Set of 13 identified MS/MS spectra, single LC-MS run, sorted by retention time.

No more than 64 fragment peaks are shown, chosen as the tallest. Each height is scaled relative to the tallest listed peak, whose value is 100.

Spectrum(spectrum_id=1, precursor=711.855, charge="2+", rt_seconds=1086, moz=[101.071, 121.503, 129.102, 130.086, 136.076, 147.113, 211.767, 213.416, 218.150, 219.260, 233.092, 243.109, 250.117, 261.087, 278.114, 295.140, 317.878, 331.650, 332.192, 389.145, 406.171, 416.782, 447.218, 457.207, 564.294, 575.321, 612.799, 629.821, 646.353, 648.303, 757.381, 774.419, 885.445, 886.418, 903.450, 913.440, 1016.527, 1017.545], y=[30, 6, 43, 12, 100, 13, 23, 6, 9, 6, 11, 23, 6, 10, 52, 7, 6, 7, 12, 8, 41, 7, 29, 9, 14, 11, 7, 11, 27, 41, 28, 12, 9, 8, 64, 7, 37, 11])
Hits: {"YNQLEQAKDNAK at M+1": 0.99}
Modified residues: none
Source protein: Maltose phosphorylase/glycosyl hydrolase/vacuolar acid trehalase (mapA, Q185X8)
Location: 385-396
Taxon: Clostridioides difficile
Labelled peaks: imm. Y (136.08); y8 (903.45); b2 (278.11); y1-H2O (129.10); b3 (406.17); b5 (648.30); y9 (1016.53); imm. Q (101.07); y4 (447.22); y7-NH3 (757.38); y6 (646.35); internal NQ (243.11); y10-NH3++ (564.29); y1 (147.11); y3 (332.19); y7 (774.42); y1-NH3 (130.09); y11++ (629.82); y5 (575.32); b2-NH3 (261.09); y8-H2O (885.45); y2 (218.15); b3-NH3 (389.15); y8-NH3 (886.42); a2 (250.12)

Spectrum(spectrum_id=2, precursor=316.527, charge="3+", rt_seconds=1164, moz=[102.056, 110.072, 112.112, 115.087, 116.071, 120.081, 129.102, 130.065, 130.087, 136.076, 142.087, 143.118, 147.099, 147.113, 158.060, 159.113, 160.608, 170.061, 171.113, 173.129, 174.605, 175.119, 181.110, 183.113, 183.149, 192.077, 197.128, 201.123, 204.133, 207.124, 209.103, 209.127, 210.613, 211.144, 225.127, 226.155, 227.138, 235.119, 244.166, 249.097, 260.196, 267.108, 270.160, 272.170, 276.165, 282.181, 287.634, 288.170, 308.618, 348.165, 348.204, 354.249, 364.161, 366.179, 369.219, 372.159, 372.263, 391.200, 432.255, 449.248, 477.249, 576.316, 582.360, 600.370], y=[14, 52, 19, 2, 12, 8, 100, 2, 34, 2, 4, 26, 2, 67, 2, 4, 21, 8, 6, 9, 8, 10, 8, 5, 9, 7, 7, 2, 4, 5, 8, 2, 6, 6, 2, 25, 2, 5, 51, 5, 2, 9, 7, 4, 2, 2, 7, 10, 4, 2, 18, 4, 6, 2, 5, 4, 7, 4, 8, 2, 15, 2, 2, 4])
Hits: {"(+26.02)-IAHEVKPK": 0.90}
Modified residues: an acetaldehyde adduct on the N-terminus
Source protein: Serine hydroxymethyltransferase (glyA, Q183G0)
Location: 159-166
Taxon: Clostridioides difficile
Labelled peaks: y1-H2O (129.10); y1 (147.11); imm. H (110.07); y2 (244.17); y1-NH3 (130.09); y2-H2O (226.16); a1 (112.11); b3 (348.20); b4 (477.25); imm. E (102.06); internal HE (267.11); a2 (183.15); internal AH (209.10); internal AH-CO (181.11); b3++ (174.61); y7+++ (270.16); y3 (372.26); b2 (211.14); y6++ (369.22); internal HE-H2O (249.10); y3-H2O (354.25); y5 (600.37); a4 (449.25); internal HEV-H2O (348.17); y2-NH3 (227.14); y5-H2O (582.36); internal HEV (366.18); b5 (576.32)

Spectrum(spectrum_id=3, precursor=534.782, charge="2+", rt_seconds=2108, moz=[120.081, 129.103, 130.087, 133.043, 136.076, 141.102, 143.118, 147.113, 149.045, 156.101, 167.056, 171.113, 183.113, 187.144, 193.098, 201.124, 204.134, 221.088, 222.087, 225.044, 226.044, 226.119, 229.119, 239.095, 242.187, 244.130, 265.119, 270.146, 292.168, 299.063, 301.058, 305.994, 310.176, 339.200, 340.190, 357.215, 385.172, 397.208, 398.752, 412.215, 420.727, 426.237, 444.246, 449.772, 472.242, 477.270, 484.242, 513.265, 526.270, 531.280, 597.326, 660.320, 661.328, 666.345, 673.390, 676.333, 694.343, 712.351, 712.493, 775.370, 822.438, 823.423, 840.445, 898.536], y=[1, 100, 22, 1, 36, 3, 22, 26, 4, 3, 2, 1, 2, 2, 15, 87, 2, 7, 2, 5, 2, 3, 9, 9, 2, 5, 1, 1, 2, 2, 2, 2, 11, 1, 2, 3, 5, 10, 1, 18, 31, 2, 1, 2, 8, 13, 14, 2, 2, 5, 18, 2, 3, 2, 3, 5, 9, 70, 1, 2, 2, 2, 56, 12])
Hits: {"DIKDLSSYK": 0.99}
Modified residues: none
Source protein: Alpha-subunit of electron transfer flavoprotein (etfA1, Q188I8)
Location: 3-11
Taxon: Clostridioides difficile
Labelled peaks: y1-H2O (129.10); a2 (201.12); y6 (712.35); y7 (840.45); imm. Y (136.08); y7++ (420.73); y1 (147.11); y1-NH3 (130.09); y5 (597.33); y7-NH3++ (412.22); y4 (484.24); y8++ (477.27); y2 (310.18); y3 (397.21); b2 (229.12); y6-H2O (694.34); b4 (472.24); internal KD (244.13); b3 (357.22); internal IK (242.19); precursor-NH3++ (526.27); y7-H2O (822.44); y2-H2O (292.17); b3-NH3 (340.19); y7-NH3 (823.42); a4 (444.25); b3-H2O (339.20)

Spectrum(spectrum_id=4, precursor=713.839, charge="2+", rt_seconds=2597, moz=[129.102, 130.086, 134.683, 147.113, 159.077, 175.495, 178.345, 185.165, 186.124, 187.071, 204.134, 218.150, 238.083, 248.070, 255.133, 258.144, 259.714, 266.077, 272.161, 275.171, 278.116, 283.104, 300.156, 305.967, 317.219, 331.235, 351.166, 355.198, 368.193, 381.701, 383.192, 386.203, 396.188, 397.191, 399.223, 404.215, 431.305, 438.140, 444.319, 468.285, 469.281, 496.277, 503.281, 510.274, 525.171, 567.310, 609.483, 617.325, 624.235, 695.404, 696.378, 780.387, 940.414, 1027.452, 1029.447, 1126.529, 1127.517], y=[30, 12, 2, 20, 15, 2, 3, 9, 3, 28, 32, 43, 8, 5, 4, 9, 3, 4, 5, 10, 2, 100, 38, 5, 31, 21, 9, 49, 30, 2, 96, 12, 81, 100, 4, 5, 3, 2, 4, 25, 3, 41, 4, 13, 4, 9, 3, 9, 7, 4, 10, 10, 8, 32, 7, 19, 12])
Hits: {"DAIVSC(+57.02)YNVEQK at M+1": 0.99}
Modified residues: carbamidomethylation on C6
Source protein: Sporulation stage II, protein E (CD630_26850, Q183C1)
Location: 240-251
Taxon: Clostridioides difficile
Labelled peaks: b3 (300.16); y8 (1027.45); y1-H2O (129.10); b2 (187.07); y1 (147.11); y9 (1126.53); a2 (159.08); y3-H2O (386.20); y1-NH3 (130.09); y6 (780.39); y2 (275.17); y5 (617.33); y2-NH3 (258.14); y7 (940.41); y3 (404.22); a3 (272.16); y4 (503.28); b4 (399.22)

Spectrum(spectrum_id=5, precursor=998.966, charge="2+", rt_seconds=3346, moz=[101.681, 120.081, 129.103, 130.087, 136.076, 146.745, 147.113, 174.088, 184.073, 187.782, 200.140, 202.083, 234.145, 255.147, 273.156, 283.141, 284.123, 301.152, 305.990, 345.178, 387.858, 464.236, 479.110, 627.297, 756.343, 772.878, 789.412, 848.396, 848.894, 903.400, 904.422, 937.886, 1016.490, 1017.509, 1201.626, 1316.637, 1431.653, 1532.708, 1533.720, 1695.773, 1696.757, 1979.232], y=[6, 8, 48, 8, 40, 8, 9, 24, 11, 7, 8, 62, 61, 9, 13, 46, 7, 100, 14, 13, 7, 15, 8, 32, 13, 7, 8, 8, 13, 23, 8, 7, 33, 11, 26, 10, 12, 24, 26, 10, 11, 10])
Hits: {"NSVYTDDGKLFEYTESK at M+1": 0.99}
Modified residues: none
Source protein: Transcriptional regulator, GntR family (treR, Q184S8)
Location: 209-225
Taxon: Clostridioides difficile
Labelled peaks: b3 (301.15); b2 (202.08); y2 (234.15); y1-H2O (129.10); b3-H2O (283.14); imm. Y (136.08); y8 (1016.49); y5 (627.30); y10 (1201.63); b13 iso1 (1533.72); b13 (1532.71); a2 (174.09); y7 (903.40); y4 (464.24); y6 (756.34); y3-H2O (345.18); a3 (273.16); y14++ iso1 (848.89); y12 (1431.65); b2-H2O (184.07); y14 (1695.77); y11 (1316.64); y1 (147.11); y14++ (848.40); y1-NH3 (130.09); imm. F (120.08); b3-NH3 (284.12)

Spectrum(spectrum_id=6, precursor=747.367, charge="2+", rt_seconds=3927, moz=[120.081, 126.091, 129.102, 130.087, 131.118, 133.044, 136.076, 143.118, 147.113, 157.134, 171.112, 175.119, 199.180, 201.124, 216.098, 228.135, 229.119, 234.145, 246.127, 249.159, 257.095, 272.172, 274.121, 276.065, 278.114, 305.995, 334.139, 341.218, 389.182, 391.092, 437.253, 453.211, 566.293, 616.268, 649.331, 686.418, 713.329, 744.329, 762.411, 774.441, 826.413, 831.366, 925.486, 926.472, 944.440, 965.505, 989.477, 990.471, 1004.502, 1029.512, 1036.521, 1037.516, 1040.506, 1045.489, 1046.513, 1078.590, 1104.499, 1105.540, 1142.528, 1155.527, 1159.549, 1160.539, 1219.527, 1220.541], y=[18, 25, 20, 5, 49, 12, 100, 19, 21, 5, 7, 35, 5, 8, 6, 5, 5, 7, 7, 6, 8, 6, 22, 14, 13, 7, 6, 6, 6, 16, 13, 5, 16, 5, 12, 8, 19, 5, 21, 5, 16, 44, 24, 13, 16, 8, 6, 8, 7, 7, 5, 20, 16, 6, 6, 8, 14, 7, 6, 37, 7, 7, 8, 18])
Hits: {"GLYNTLSQYYDR at M+1": 0.90}
Modified residues: none
Source protein: 6-phospho-beta-glucosidase, bglA1 (bglA1, Q184R5)
Location: 358-369
Taxon: Clostridioides difficile
Labelled peaks: imm. Y (136.08); y6 (831.37); y1 (175.12); a2 (143.12); b9 (1040.51); y7 (944.44); b2 (171.11); y9 (1159.55); y9-NH3 (1142.53); y8 (1045.49); y5 (744.33); y3 (453.21); y4 (616.27)

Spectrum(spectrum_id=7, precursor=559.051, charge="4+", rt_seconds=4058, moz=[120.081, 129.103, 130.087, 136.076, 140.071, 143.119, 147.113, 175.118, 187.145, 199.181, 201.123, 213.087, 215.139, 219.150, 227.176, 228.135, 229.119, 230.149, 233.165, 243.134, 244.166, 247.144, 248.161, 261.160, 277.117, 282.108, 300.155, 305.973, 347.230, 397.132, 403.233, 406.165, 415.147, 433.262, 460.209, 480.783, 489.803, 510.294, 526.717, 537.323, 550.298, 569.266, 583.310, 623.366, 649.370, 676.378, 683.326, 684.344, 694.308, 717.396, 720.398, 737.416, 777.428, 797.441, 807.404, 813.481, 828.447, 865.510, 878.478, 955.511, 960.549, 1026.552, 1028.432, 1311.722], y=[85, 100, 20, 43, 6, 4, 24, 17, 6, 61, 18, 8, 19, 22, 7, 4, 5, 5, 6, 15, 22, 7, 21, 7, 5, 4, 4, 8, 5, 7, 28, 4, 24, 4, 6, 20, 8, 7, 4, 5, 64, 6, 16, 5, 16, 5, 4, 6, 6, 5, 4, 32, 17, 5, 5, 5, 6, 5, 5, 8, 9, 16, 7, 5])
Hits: {"IIEEFYKDTDIKNIYVTK at M+1": 0.99}
Modified residues: none
Source protein: Cell surface protein cwp66 (cwp66, Q183M7)
Location: 242-259
Taxon: Clostridioides difficile
Labelled peaks: y1-H2O (129.10); imm. F (120.08); a2 (199.18); imm. Y (136.08); y6 (737.42); y1 (147.11); y2 (248.16); y1-NH3 (130.09); y14+++ (583.31); y8++ (489.80); b2 (227.18); y4 (510.29); b11++ (684.34); y2-H2O (230.15); y7 (865.51); y3 (347.23); y6-NH3 (720.40); y7++ (433.26); internal EEF (406.17)

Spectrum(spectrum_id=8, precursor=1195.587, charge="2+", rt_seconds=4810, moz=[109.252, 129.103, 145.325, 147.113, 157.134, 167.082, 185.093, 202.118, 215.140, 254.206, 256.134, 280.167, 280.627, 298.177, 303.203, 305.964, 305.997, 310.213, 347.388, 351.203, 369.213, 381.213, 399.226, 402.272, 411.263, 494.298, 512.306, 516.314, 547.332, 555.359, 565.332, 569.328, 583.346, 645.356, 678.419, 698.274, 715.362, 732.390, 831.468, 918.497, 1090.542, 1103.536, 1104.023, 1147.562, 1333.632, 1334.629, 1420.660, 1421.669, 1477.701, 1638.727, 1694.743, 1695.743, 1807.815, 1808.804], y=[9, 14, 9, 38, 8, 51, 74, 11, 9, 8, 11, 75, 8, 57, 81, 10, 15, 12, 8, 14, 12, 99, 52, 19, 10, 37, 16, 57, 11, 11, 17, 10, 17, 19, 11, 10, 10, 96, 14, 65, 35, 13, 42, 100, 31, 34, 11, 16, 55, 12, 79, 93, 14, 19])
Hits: {"LAPSLTLGC(+57.02)GSWGGN(+0.98)SVSENVGVK": 0.98}
Modified residues: carbamidomethylation on C9 and deamidation on N15
Labelled peaks: y12 (1147.56); y7 (732.39); y17 iso1 (1695.74); y3 (303.20); y17 (1694.74); internal PSL-H2O (280.17); internal PS (185.09); y9 (918.50); y5 (516.31); internal PSL (298.18); y15 (1477.70); internal PSLT (399.23); internal PS-H2O (167.08); y1 (147.11); y11 (1090.54); y13 iso1 (1334.63); y13 (1333.63); y6 (645.36); y18 iso1 (1808.80); y4 (402.27); b6-H2O (565.33); b6 (583.35); internal PSLTL (512.31); y14 iso1 (1421.67); y8 (831.47); y1-H2O (129.10); b4-H2O (351.20); y18 (1807.82); y22++ (1103.54); b4 (369.21); y14 (1420.66); b7-H2O (678.42); internal PSLTLG (569.33); y7-NH3 (715.36); internal LT (215.14); a2 (157.13)

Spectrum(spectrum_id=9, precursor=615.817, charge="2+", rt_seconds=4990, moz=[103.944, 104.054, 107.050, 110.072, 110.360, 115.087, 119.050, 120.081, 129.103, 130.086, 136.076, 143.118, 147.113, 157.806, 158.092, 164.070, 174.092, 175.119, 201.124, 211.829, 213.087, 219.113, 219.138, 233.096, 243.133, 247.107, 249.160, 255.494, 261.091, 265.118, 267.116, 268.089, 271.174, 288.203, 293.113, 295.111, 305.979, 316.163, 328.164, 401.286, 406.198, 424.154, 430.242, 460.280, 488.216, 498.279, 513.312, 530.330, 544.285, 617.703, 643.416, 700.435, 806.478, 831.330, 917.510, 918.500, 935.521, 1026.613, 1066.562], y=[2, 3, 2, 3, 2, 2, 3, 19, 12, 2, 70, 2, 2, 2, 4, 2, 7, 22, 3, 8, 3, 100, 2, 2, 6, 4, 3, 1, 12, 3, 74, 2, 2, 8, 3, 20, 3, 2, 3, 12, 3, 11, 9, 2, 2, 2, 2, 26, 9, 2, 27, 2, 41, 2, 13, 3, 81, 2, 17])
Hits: {"YMEYIELLR at M+1": 0.99}
Modified residues: none
Source protein: Ribonuclease HII (rnhB, Q18BC9)
Location: 21-29
Taxon: Clostridioides difficile
Labelled peaks: y7 (935.52); a2 (267.12); imm. Y (136.08); y6 (806.48); y5 (643.42); y4 (530.33); y1 (175.12); b2 (295.11); y8 (1066.56); y7-H2O (917.51); y3 (401.29); internal ME (261.09); b3 (424.15); y2 (288.20); internal IE (243.13); y1-NH3 (158.09); internal EYI (406.20); imm. M (104.05); internal EY-CO (265.12); internal EY (293.11); y7-NH3 (918.50); internal ME-CO (233.10); y2-NH3 (271.17)

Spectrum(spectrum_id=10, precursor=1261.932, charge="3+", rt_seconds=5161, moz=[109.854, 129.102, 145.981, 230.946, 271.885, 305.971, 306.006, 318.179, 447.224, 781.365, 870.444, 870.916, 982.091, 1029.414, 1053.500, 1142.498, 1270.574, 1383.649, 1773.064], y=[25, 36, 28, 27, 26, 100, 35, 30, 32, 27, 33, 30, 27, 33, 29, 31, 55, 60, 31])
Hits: {"EGIRNDNDDIQIKDIVSVC(+57.02)PTM(+15.99)SIENSYIEGNK at M+1": 0.90}
Modified residues: carbamidomethylation on C19 and oxidation on M22
Source protein: Spore coat protein (sipL, Q181G7)
Location: 329-361
Taxon: Clostridioides difficile
Labelled peaks: b12 (1383.65); b11 (1270.57); y1-H2O (129.10); b9 (1029.41); b15++ (870.44); y4 (447.22); b10 (1142.50); y3 (318.18); y9 (1053.50); b7-H2O (781.37)

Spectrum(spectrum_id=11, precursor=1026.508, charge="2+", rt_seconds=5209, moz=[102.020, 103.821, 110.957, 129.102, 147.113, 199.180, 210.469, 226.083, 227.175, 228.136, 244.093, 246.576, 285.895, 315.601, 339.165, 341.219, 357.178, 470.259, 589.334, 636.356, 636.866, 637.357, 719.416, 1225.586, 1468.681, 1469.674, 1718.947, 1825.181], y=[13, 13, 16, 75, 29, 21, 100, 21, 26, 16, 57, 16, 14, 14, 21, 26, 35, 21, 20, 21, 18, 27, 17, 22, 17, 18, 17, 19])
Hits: {"LINEINEFC(+57.02)DTINQSLK at M+1": 0.90}
Modified residues: carbamidomethylation on C9
Source protein: tRNA-binding protein (CD630_29640, Q184F3)
Location: 35-51
Taxon: Clostridioides difficile
Labelled peaks: y1-H2O (129.10); internal INE (357.18); y1 (147.11); b2 (227.18); b3 (341.22); y10 (1225.59); b4 (470.26); a2 (199.18); internal INE-H2O (339.17); y5 (589.33); y12 iso1 (1469.67); y12 (1468.68)

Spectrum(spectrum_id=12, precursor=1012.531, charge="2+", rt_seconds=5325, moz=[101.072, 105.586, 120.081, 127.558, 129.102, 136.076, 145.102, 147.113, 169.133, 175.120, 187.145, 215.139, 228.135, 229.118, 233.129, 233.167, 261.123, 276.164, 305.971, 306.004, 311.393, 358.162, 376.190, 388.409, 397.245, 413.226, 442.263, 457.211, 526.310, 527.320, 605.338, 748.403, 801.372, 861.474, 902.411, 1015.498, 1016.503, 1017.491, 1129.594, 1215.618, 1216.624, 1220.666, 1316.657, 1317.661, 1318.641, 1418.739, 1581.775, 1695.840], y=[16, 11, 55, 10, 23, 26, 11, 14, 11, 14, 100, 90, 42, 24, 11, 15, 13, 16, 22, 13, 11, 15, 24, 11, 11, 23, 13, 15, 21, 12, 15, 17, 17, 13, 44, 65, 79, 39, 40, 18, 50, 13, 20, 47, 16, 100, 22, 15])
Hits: {"TILNYTTSILTC(+57.02)DIHTR at M+2": 0.90}
Modified residues: carbamidomethylation on C12
Source protein: Coenzyme F420:L-glutamate ligase-like domain-containing protein (CD630_19530, Q187R2)
Location: 186-202
Taxon: Clostridioides difficile
Labelled peaks: a2 (187.15); b2 (215.14); y8 iso1 (1016.50); y8 (1015.50); y10 iso1 (1216.62); y11 iso1 (1317.66); y7 (902.41); imm. Y (136.08); y3 (413.23); y4 (526.31); y11 (1316.66); y10 (1215.62); y6 (801.37); y2 (276.16); b5 (605.34); y1 (175.12); b4 (442.26)

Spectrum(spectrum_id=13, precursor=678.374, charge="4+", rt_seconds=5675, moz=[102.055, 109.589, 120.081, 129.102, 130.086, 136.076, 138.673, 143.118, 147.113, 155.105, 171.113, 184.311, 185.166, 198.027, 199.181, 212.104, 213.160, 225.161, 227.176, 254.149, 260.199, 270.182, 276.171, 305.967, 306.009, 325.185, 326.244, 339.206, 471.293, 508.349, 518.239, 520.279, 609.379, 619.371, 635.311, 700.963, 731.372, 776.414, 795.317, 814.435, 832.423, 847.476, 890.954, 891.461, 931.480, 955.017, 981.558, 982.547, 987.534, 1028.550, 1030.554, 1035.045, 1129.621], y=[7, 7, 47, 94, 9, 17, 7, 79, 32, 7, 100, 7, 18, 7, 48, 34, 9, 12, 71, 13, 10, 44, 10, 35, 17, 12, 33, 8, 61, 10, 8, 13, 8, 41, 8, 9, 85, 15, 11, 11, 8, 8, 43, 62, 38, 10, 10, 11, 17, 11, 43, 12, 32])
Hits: {"VAVLGLTFKPDTDDIREAPSIPNIK at M+1": 0.90}
Modified residues: none
Source protein: UDP-glucose 6-dehydrogenase (rkpK, Q183L0)
Location: 313-337
Taxon: Clostridioides difficile
Labelled peaks: b2 (171.11); y1-H2O (129.10); a2 (143.12); y16++ iso1 (891.46); y4 (471.29); imm. F (120.08); b3 (270.18); y16++ (890.95); y11++ (619.37); y1 (147.11); y21+++ (776.41); internal IPN (325.19); y18++ (1028.55); y2 (260.20); y17++ (955.02); y1-NH3 (130.09); imm. E (102.06)

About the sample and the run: The sample originates from Clostridioides difficile 630. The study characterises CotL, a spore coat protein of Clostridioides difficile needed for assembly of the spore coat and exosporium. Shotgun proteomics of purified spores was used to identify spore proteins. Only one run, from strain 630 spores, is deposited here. The sample: strain: 630; material: spores; extract: total spore proteins, urea 8 M. Enzyme used for proteolysis: trypsin. Precursors were fragmented using HCD; instrument: Q Exactive HF.